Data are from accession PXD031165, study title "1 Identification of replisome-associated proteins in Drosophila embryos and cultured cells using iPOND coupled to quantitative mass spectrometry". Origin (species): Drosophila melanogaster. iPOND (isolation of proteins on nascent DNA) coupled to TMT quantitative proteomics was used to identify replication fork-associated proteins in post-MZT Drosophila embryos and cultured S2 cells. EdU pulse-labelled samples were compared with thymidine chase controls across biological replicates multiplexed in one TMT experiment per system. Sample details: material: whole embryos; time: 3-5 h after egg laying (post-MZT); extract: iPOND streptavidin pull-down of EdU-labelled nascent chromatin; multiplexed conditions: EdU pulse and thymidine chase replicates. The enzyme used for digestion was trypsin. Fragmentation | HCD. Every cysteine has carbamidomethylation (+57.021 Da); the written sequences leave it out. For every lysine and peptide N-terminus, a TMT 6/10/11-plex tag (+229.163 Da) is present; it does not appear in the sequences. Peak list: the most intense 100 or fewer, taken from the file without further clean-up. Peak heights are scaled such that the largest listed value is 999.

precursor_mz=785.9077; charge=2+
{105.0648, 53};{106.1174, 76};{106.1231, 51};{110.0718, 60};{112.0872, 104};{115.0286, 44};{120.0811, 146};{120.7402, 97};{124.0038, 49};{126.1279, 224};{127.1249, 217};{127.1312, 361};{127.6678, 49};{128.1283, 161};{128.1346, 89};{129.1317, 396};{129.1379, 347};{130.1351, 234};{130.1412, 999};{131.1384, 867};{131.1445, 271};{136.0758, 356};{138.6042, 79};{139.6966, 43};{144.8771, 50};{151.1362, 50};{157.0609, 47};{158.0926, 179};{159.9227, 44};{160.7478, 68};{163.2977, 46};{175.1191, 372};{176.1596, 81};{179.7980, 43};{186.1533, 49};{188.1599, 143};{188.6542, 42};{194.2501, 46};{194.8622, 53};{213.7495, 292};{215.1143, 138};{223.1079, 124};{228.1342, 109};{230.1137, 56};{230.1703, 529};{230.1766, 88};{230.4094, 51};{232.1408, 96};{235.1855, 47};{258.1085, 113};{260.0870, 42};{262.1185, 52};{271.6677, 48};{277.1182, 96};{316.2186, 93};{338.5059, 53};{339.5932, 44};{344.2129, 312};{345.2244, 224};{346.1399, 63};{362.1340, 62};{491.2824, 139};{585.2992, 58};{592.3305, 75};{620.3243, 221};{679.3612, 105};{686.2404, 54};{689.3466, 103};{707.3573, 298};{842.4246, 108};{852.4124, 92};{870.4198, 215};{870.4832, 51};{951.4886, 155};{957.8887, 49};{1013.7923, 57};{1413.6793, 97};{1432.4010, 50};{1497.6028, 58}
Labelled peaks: 175.1191 y1 | 232.1408 y2 | 345.2244 y3 | 951.4886 y8 | 344.2129 b1 | 491.2824 b2 | 620.3243 b3 | 707.3573 b4 | 870.4198 b5 | 158.0926 y1-NH3 | 215.1143 y2-NH3 | 585.2992 y5-NH3 | 689.3466 b4-H2O | 852.4124 b5-H2O | 316.2186 a1 | 592.3305 a3 | 679.3612 a4 | 842.4246 a5 | 228.1342 int VQ | 230.1137 int QE-CO | 258.1085 int QE | 277.1182 int FE | 112.0872 immonium R-NH3 | 120.0811 immonium F | 136.0758 immonium Y | 230.1703 intact tag | 126.1279 reporter | 127.1249 reporter | 127.1312 reporter | 128.1283 reporter | 128.1346 reporter | 129.1317 reporter | 129.1379 reporter | 130.1351 reporter | 130.1412 reporter | 131.1384 reporter | 131.1445 reporter
Best match: NFESYVQEIGR 99%
Modifications: only the fixed ones
Chemical formula: C67[13C]4H108N17[15N]O22
Calculated mass: 1569.7990 Da
Intensity explained: 76%
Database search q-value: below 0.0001
Precursor neutral mass: 1569.801 Da